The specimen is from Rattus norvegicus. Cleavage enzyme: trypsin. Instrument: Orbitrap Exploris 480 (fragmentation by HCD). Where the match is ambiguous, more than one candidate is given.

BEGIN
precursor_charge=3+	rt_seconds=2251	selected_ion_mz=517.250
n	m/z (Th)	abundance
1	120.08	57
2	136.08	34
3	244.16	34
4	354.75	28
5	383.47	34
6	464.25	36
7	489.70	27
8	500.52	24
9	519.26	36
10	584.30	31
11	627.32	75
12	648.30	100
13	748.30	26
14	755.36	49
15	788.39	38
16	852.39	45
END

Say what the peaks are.
y2 at 244.16, y4 at 519.26, y5 at 648.30, y7 at 852.39, b4 at 464.25, b5 at 627.32, b7 at 755.36, y5-CH4SO at 584.30, y7-CH4SO at 788.39, imm F at 120.08, imm Y at 136.08

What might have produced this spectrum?
KTFSYAGFEM(ox)QPK
P(correct): 99%

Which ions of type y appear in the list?
y2, y4, y5 and y7.

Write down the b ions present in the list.
b4, b5 and b7.